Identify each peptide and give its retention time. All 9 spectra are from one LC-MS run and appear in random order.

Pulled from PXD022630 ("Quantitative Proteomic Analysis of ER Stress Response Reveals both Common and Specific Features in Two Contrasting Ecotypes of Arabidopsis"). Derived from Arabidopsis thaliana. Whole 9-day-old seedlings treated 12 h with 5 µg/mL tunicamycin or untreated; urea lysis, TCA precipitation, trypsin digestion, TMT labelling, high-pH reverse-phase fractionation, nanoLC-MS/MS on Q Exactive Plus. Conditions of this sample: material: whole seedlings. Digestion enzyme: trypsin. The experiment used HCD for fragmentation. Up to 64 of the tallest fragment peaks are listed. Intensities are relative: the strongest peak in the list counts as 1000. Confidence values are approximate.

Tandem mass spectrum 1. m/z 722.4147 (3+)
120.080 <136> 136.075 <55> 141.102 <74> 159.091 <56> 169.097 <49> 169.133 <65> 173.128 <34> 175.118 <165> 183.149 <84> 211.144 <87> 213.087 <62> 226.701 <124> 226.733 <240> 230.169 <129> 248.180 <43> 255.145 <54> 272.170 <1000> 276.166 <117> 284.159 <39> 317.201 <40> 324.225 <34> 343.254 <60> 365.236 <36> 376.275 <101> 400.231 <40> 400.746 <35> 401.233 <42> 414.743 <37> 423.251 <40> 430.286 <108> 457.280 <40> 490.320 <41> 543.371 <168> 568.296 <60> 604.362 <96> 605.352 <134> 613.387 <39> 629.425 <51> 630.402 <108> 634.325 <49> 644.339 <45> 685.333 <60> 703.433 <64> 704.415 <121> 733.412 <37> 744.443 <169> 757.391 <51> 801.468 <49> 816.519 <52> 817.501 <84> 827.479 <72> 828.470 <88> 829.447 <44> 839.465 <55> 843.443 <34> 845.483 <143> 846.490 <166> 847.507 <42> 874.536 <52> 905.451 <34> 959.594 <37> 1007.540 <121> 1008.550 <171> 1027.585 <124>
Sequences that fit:
#1 [TMT6plex]-SLLSNTISLPAPLIEDPR 99%
Peak assignments: int(PA-CO) at 141.102 | int(PA) at 169.097 | y1 at 175.118 | int(LP-CO) at 183.149 | int(LP) at 211.144 | int(DP) at 213.087 | whole tag at 230.169 | y2-NH3 at 255.145 | y2 at 272.170 | b1 at 317.201 | int(PLI) at 324.225 | b2 at 430.286 | b3 at 543.371 | int(PLIED) at 568.296 | b4 at 630.402 | b5 at 744.443 | a6 at 817.501 | b6-H2O at 827.479 | b6-NH3 at 828.470 | y7 at 839.465 | b6 at 845.483 | y9 at 1007.540 | b8-H2O at 1027.585
tR = 47.4 min

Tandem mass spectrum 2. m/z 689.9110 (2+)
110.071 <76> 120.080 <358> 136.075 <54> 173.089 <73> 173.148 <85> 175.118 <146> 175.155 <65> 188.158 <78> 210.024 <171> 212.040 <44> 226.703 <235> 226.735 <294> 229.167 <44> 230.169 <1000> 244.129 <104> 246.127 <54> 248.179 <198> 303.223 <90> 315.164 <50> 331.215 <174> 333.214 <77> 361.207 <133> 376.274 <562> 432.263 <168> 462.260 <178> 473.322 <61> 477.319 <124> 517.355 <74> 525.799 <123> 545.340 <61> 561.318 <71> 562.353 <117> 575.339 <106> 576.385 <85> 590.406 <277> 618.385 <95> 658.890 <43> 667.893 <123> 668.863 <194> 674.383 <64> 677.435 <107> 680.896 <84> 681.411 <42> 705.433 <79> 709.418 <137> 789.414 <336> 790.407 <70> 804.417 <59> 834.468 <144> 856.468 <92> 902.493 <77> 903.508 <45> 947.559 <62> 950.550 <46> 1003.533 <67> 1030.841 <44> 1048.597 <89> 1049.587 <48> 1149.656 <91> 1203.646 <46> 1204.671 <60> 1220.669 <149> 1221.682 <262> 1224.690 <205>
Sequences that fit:
#1 [TMT6plex]-TTIEDLTK[TMT6plex] 99%
Peak assignments: whole tag at 230.169 | a1 at 303.223 | b1 at 331.215 | y1 at 376.274 | b2 at 432.263 | y2 at 477.319 | a3 at 517.355 | b3 at 545.340 | y3 at 590.406 | b4 at 674.383 | parent-H2O^2 at 680.896 | parent-NH3^2 at 681.411 | y4 at 705.433 | b5 at 789.414 | b5+i at 790.407 | y5 at 834.468 | b6 at 902.493 | b6+i at 903.508 | y6 at 947.559 | b7 at 1003.533 | y7 at 1048.597 | y7+i at 1049.587
tR = 21.8 min

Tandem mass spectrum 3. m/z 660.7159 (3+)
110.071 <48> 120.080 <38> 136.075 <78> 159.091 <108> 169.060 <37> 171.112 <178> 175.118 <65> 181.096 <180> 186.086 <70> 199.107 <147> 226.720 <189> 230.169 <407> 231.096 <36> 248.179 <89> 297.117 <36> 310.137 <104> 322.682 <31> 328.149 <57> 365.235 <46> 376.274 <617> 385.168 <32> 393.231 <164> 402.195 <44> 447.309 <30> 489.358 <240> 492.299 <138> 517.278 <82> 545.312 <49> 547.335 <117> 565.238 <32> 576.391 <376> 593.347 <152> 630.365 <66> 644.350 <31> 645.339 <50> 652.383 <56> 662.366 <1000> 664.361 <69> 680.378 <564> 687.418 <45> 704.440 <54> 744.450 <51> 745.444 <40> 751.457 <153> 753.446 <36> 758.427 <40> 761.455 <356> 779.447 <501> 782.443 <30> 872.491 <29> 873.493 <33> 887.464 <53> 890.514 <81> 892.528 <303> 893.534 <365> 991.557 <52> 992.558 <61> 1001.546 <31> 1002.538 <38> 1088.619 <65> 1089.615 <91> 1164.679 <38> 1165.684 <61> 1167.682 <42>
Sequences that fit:
#1 [TMT6plex]-YVTSVLPTEGQSLK[TMT6plex] 99%
Peak assignments: imm(Y) at 136.075 | int(PT-CO) at 171.112 | int(PT-H2O) at 181.096 | int(GQ) at 186.086 | int(PT) at 199.107 | whole tag at 230.169 | int(TE) at 231.096 | int(PTE-H2O) at 310.137 | int(PTE) at 328.149 | a1 at 365.235 | y1 at 376.274 | int(PTEG) at 385.168 | b1 at 393.231 | y2 at 489.358 | b2 at 492.299 | y3 at 576.391 | b3 at 593.347 | a4 at 652.383 | b4-H2O at 662.366 | b4 at 680.378 | y4-NH3 at 687.418 | y4 at 704.440 | a5 at 751.457 | b5 at 779.447 | y6-H2O at 872.491 | y6-NH3 at 873.493 | y6 at 890.514 | b6 at 892.528 | y7 at 991.557 | y7+i at 992.558 | y8 at 1088.619
tR = 31.8 min

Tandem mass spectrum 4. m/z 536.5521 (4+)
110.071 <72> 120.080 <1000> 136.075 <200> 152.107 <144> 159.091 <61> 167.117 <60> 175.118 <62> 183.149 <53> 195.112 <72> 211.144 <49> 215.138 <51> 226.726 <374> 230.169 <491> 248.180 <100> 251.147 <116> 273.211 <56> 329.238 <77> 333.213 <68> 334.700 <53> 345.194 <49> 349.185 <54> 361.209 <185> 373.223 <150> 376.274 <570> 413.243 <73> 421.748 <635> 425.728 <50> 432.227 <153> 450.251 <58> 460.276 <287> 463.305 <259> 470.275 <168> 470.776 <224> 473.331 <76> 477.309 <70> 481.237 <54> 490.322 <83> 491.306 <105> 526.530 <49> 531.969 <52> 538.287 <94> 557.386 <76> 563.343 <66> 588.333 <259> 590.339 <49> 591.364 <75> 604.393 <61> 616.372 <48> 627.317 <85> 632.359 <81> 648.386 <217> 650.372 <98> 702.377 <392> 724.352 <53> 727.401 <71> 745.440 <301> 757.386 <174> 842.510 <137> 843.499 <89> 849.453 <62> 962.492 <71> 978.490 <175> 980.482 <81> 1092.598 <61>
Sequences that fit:
#1 [TMT6plex]-MVQNFELLPPPGQSK[TMT6plex] 99%
Peak assignments: imm(F) at 120.080 | int(PP-CO) at 167.117 | int(LP-CO) at 183.149 | int(PP) at 195.112 | int(LP) at 211.144 | whole tag at 230.169 | a1 at 333.213 | int(PPPG) at 349.185 | b1 at 361.209 | y5^2 at 373.223 | y1 at 376.274 | y6^2 at 421.748 | b2 at 460.276 | y2 at 463.305 | y7^2 at 470.275 | b3 at 588.333 | y3 at 591.364 | y4 at 648.386 | b4 at 702.377 | y5 at 745.440 | b5 at 849.453 | b6 at 978.490
tR = 37.4 min

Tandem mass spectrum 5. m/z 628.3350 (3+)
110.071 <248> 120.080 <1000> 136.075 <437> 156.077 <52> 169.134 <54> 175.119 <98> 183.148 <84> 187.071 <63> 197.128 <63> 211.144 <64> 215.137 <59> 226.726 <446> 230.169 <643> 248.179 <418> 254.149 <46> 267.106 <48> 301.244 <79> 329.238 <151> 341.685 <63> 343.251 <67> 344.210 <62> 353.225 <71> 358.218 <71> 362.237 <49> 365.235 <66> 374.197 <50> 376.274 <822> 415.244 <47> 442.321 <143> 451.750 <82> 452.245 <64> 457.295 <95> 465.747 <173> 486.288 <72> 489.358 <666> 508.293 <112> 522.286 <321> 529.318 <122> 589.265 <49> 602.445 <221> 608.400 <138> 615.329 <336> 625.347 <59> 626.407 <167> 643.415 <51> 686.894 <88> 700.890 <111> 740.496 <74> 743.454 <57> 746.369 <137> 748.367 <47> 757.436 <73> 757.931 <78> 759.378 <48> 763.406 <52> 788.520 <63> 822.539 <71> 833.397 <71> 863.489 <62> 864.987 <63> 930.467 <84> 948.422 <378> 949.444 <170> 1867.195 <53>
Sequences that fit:
#1 [TMT6plex]-NAAEMSDFGELLK[TMT6plex] 99%
Peak assignments: imm(F) at 120.080 | whole tag at 230.169 | b1 at 344.210 | y1 at 376.274 | b2 at 415.244 | b3 at 486.288 | y2 at 489.358 | y3 at 602.445 | b4 at 615.329 | b5 at 746.369 | y5 at 788.520 | b6 at 833.397 | b7 at 948.422
tR = 37.8 min

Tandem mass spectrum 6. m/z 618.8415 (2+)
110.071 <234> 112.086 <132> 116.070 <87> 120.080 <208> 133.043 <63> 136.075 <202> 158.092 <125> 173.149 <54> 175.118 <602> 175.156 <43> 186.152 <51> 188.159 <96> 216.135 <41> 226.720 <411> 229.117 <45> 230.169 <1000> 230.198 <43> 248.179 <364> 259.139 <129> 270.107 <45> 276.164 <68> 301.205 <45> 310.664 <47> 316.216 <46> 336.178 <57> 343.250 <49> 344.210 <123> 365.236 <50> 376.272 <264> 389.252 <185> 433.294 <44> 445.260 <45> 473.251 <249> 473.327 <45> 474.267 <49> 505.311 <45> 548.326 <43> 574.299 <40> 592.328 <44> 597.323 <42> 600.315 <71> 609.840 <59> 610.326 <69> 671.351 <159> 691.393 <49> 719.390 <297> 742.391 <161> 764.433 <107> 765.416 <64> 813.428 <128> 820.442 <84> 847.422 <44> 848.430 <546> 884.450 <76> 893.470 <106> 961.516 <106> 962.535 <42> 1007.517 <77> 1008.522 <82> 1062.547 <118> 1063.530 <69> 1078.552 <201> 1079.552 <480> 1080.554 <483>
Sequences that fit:
#1 [TMT6plex]-NEFVELTR 99%
Peak assignments: imm(R-NH3) at 112.086 | imm(F) at 120.080 | y1-NH3 at 158.092 | y1 at 175.118 | whole tag at 230.169 | y2-NH3 at 259.139 | y2 at 276.164 | a1 at 316.216 | b1 at 344.210 | y3 at 389.252 | a2 at 445.260 | b2 at 473.251 | a3 at 592.328 | parent-H2O^2 at 609.840 | parent-NH3^2 at 610.326 | a4 at 691.393 | b4 at 719.390 | y6 at 764.433 | a5 at 820.442 | b5 at 848.430 | y7 at 893.470 | b6 at 961.516 | b6+i at 962.535 | b7 at 1062.547
tR = 20.9 min

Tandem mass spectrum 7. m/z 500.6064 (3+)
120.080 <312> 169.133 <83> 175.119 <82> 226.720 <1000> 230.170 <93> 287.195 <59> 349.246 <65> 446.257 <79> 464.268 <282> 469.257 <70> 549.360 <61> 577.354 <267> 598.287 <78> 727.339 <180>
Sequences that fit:
#1 [TMT6plex]-FSIPVEEFFR 99%
Peak assignments: imm(F) at 120.080 | y1 at 175.119 | whole tag at 230.170 | a1 at 349.246 | b2-H2O at 446.257 | b2 at 464.268 | y3 at 469.257 | a3 at 549.360 | b3 at 577.354 | y4 at 598.287 | y5 at 727.339
tR = 49.3 min

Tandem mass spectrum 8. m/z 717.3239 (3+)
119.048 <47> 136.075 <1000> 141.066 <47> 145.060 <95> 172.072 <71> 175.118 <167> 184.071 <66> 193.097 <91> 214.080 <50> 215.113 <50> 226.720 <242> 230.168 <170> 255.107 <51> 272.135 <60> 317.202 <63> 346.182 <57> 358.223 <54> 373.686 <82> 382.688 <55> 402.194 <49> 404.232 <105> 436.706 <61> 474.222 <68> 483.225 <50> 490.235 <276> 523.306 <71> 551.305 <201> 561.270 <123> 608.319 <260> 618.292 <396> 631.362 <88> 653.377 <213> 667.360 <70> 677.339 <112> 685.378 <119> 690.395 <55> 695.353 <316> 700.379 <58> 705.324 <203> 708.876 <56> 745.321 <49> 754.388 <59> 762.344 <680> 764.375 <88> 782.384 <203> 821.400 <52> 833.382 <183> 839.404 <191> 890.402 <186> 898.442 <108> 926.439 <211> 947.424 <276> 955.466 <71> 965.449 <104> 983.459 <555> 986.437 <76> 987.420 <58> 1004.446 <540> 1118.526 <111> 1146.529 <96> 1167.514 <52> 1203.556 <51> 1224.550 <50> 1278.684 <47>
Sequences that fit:
#1 [TMT6plex]-SSFGSSGSGYGGGAGSGAGSGNR 99%
Peak assignments: imm(Y) at 136.075 | int(GS) at 145.060 | int(GN) at 172.072 | y1 at 175.118 | whole tag at 230.168 | y2-NH3 at 272.135 | b1 at 317.202 | y3 at 346.182 | b2 at 404.232 | y12^2 at 474.222 | y5 at 490.235 | a3 at 523.306 | b3 at 551.305 | y6 at 561.270 | b4 at 608.319 | y7 at 618.292 | a5 at 667.360 | b5-H2O at 677.339 | b5 at 695.353 | y8 at 705.324 | y9-NH3 at 745.321 | a6 at 754.388 | y9 at 762.344 | b6-H2O at 764.375 | b6 at 782.384 | b7-H2O at 821.400 | y10 at 833.382 | b7 at 839.404 | y11 at 890.402 | a8 at 898.442 | b8 at 926.439 | y12 at 947.424 | a9 at 955.466 | b9-H2O at 965.449 | b9 at 983.459 | y13-H2O at 986.437 | y13-NH3 at 987.420 | y13 at 1004.446 | a10 at 1118.526 | b10 at 1146.529 | y14 at 1167.514
tR = 8.3 min

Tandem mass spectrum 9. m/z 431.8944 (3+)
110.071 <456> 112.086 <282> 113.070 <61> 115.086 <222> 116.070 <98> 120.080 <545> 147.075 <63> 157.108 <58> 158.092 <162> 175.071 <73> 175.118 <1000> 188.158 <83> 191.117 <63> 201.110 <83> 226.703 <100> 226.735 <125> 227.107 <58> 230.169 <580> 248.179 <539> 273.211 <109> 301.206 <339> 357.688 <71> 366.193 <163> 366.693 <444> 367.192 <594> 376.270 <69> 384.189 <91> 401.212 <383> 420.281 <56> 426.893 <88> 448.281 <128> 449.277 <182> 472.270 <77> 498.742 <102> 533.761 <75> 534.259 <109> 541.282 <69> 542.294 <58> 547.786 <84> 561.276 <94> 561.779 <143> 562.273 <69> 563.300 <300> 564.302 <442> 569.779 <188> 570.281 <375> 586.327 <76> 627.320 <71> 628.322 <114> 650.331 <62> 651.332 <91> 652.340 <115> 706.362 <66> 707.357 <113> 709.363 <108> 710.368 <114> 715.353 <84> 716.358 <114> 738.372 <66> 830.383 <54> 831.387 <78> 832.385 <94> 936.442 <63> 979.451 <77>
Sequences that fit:
#1 [TMT6plex]-AFDSSRPER 99%
Peak assignments: imm(R-NH3) at 112.086 | imm(F) at 120.080 | y1-H2O at 157.108 | y1-NH3 at 158.092 | y1 at 175.118 | y3^2 at 201.110 | whole tag at 230.169 | a1 at 273.211 | b1 at 301.206 | y6^2 at 366.193 | y3-NH3 at 384.189 | y3 at 401.212 | a2 at 420.281 | b3 at 563.300 | y5-NH3 at 627.320 | b4 at 650.331
tR = 6.6 min